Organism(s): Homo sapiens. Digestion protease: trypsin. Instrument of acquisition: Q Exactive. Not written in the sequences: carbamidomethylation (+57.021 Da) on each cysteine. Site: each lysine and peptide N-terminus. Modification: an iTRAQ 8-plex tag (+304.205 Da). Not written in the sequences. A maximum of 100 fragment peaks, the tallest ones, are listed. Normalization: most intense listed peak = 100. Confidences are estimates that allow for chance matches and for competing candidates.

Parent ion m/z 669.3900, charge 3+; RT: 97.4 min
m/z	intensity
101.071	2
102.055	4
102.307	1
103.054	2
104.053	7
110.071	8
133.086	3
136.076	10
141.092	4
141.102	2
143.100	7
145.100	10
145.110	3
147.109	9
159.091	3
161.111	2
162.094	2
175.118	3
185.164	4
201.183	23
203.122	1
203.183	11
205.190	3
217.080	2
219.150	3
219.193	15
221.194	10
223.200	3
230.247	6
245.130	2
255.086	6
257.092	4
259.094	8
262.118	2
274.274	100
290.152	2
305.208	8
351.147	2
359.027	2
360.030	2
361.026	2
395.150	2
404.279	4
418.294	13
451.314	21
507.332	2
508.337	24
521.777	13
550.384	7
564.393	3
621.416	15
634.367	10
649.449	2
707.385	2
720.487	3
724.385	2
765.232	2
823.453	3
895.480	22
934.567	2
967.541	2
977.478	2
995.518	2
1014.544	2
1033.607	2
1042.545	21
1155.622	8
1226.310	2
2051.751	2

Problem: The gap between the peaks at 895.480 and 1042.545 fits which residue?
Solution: They sit 147.065 apart, and that matches phenylalanine (F) (residue mass 147.068).

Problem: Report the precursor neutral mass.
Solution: First m/z − 1.00728, then × 3: 2005.148 Da.

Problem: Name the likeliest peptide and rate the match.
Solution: LTDFNFLMVLGK
Probability: 99%
Lower-ranked matches: -

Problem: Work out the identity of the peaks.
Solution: 451.314 (y1+); 508.337 (y2+); 621.416 (y3+); 720.487 (y4+); 418.294 (b1+); 634.367 (b3+); 895.480 (b5+); 1042.545 (b6+); 1155.622 (b7+); 1014.544 (a6+); 104.053 (imm. M)

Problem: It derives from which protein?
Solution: Protein kinase C alpha type (PRKCA, P17252), residues 336 to 347 (not unique: other genes encoding it, 1).

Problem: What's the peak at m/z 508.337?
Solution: m/z 508.337 is identified as y2+, representing the last 2 residues (GK), charge 1+.

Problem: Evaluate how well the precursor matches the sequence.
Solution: The calculated value is m/z 669.3917, and the resulting error is -2.5 ppm.

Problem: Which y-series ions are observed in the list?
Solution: y1, y2, y3 and y4.